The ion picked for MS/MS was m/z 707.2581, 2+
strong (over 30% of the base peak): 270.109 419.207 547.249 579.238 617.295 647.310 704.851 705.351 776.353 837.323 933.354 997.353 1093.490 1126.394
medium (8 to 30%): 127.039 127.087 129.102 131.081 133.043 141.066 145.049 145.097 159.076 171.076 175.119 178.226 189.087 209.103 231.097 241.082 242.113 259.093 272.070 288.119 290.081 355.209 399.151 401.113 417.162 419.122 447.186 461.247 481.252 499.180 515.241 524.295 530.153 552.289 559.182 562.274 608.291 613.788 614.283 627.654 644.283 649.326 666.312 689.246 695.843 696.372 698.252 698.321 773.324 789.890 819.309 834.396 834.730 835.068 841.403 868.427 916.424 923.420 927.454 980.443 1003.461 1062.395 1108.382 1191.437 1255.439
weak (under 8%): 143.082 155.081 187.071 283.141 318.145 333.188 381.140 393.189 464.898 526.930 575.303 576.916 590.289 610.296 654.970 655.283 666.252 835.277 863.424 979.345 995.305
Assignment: GTEEC[+57.0215]EEC[+57.0215]PM[+15.9949]R (prob. 70%) or GTEEC[+57.0215]EEC[+57.0215]P[+15.9949]MR (prob. 25%)
Too few site-determining ions to place the modification firmly.
Organism: Homo sapiens
Measured neutral mass: 1412.502 Da
Fragment ions under the best match: {"175.12": "y1", "419.21": "y3", "579.24": "y4", "837.32": "y6", "997.35": "y7", "499.18": "y7²⁺", "1126.39": "y8", "1255.44": "y9", "159.08": "b2", "288.12": "b3", "417.16": "b4", "835.28": "b7", "995.31": "b8", "355.21": "y3-CH4SO", "515.24": "y4-CH4SO", "644.28": "y5-CH4SO", "773.32": "y6-CH4SO", "819.31": "y6-H2O", "933.35": "y7-CH4SO", "979.35": "y7-H2O", "1062.40": "y8-CH4SO", "1108.38": "y8-H2O", "1191.44": "y9-CH4SO", "141.07": "b2-H2O", "270.11": "b3-H2O", "399.15": "b4-H2O", "559.18": "b5-H2O", "131.08": "a2", "698.25": "parent-H2O²⁺", "401.11": "int. EEC[+57.0215]-H2O", "419.12": "int. EEC[+57.0215]", "133.04": "imm(C(cam))"}

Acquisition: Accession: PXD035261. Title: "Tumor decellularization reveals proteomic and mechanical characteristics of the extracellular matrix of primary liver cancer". Sample source (organism): Homo sapiens. Digestion protease: trypsin. Fragmentation by HCD; spectra measured on Orbitrap Fusion Lumos.